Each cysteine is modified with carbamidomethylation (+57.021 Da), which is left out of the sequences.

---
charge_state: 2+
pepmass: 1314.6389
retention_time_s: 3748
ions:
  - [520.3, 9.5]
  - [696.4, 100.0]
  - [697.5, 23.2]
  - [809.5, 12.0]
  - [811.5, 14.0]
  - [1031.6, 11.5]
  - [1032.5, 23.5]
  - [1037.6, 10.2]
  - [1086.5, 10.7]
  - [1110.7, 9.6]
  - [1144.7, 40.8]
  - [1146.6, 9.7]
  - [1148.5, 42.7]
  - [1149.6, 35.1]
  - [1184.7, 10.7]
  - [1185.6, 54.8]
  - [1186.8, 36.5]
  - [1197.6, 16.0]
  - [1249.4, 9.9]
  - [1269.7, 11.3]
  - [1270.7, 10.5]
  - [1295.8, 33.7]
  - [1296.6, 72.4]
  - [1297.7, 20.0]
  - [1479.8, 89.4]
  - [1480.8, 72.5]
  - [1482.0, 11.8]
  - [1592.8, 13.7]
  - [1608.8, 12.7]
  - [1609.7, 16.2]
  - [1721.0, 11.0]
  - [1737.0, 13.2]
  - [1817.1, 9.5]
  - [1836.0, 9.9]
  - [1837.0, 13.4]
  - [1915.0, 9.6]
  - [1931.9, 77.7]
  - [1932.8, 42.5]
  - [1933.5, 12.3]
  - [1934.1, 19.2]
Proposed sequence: LPEPEPEVQEPGGASAEVDPNAAPVK selected as M+1 [highly likely]
Modified residues: none
Calculated monoisotopic mass: 2626.2762 Da
Bond coverage: 10 of 25
Taxon: Myxococcus xanthus
Residues whose order the peaks leave open: L1-E3, P4-E5, P6-E7, P11-A14, A16-V18, P20-K26
Peak identities: 696.4 (y7), 697.5 (y7 13C), 811.5 (y8), 1031.6 (y21^2), 1110.7 (y11), 1144.7 (y23^2), 1148.5 (b10), 1149.6 (b10 13C), 1197.6 (y12), 1479.8 (y16), 1480.8 (y16 13C), 1608.8 (y17), 1737.0 (y18), 1836.0 (y19), 1837.0 (y19 13C), 1915.0 (b19-17), 1931.9 (b19), 1932.8 (b19 13C)

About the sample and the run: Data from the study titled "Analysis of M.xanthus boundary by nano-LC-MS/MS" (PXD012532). The sample comes from Myxococcus xanthus DK 1622. Recorded for this sample: strain: DK1622; material: colony cells from interaction zone; medium: CTT agar (1.5%); pairing: wild type with wild type (non-boundary); genotype: wild type. Digestion of the proteins employed trypsin. Acquisition details: instrument LTQ Orbitrap Velos, fragmentation CID. Fragment masses are of low resolution, good to about 0.5 m/z.